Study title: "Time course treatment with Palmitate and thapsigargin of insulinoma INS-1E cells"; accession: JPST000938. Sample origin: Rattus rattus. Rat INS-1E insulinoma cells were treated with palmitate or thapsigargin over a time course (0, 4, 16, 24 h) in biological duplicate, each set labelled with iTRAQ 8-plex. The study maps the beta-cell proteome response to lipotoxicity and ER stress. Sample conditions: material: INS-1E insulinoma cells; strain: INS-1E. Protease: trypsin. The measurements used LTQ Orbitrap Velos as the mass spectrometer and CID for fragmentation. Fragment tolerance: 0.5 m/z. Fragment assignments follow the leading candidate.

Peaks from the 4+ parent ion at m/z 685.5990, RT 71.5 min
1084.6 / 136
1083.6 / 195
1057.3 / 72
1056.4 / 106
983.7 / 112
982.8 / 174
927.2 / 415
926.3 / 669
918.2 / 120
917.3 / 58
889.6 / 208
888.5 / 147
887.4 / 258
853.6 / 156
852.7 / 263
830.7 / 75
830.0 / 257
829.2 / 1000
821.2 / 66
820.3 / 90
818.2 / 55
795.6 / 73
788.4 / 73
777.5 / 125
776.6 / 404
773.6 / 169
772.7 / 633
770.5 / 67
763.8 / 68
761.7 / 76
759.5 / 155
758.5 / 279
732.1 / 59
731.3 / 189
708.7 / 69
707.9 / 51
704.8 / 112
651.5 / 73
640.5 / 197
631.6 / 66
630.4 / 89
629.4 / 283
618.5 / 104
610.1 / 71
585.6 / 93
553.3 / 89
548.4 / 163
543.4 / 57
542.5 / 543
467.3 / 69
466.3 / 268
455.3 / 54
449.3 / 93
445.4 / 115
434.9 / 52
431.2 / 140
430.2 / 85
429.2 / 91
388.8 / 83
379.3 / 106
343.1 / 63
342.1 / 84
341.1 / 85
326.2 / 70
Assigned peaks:
* 379.3 = y3
* 466.3 = y4
* 629.4 = y5
* 887.4 = y7
* 1083.6 = y9
* 542.5 = y9^2+
* 795.6 = y13^2+
* 852.7 = y14^2+
* 926.3 = y15^2+
* 449.3 = b2
* 548.4 = b3
* 776.6 = b5
* 889.6 = b6
* 772.7 = b11^2+
* 829.2 = b12^2+
* 1056.4 = b16^2+
* 431.2 = b2-H2O
* 918.2 = b14-H2O^2+
* 758.5 = y6 or b5-H2O
* 982.8 = y16^2+ or b15-H2O^2+
* 467.3 = y4 M+1
* 630.4 = y5 M+1
* 777.5 = b5 M+1
* 888.5 = y7 M+1
* 1084.6 = y9 M+1
Call: [iTRAQ8plex]-SGVEVLFNELEIPVEEYSFGR, carrying a sodium ion in place of a proton (+21.982 Da) at an undetermined site - 90%
Neutral mass: 2738.367 Da